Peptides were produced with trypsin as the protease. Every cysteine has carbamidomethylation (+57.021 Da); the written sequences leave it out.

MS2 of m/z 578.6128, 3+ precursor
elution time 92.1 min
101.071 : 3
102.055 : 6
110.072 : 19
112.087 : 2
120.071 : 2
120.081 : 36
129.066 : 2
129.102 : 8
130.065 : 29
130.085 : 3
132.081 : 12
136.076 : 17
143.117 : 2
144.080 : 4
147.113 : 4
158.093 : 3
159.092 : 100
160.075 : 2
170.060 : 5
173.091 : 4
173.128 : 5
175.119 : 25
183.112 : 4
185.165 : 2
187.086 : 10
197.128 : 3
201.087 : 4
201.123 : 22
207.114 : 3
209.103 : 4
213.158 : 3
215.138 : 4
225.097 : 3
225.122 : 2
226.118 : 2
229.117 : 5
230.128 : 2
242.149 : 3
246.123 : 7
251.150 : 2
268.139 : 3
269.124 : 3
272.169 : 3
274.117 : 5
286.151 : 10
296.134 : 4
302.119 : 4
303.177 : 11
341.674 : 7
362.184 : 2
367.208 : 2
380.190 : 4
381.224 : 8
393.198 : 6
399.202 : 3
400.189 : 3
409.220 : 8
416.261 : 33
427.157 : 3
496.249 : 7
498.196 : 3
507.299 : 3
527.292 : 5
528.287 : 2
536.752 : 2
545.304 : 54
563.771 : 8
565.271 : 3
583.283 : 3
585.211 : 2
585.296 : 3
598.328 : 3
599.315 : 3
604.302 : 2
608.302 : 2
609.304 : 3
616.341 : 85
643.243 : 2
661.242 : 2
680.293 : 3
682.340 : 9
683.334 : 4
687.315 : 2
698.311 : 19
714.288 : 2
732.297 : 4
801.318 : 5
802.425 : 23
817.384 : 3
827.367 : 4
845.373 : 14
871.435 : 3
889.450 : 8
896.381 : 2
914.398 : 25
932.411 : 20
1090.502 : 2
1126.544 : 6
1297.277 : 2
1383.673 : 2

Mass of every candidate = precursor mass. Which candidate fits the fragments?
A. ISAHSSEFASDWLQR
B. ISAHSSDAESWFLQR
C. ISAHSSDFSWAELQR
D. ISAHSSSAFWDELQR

Option C, ISAHSSDFSWAELQR. Count of matched b and y ions: 7 for A, 8 for B, 14 for C and 8 for D.

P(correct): 99%
Identified fragments:
  101.071 imm(Q)
  102.055 imm(E)
  110.072 imm(H)
  112.087 imm(R-NH3)
  120.081 imm(F)
  158.093 y1-NH3+
  159.092 imm(W)
  173.091 internal AE-CO
  173.128 a2+
  175.119 y1+
  183.112 b2-H2O+
  201.087 internal AE
  201.123 b2+
  209.103 internal AH
  225.097 internal HS
  242.149 internal LQ
  246.123 internal SW-CO
  274.117 internal SW
  286.151 y2-NH3+
  296.134 internal SAH
  303.177 y2+
  381.224 a4+
  393.198 y6-NH3++
  409.220 b4+
  416.261 y3+
  427.157 internal HSSD
  496.249 b5+
  527.292 y4-H2O+
  545.304 y4+
  565.271 b6-H2O+
  583.283 b6+
  598.328 y5-H2O+
  599.315 y5-NH3+
  616.341 y5+
  680.293 b7-H2O+
  698.311 b7+
  802.425 y6+
  817.384 a8+
  827.367 b8-H2O+
  845.373 b8+
  871.435 y7-H2O+
  889.450 y7+
  914.398 b9-H2O+
  932.411 b9+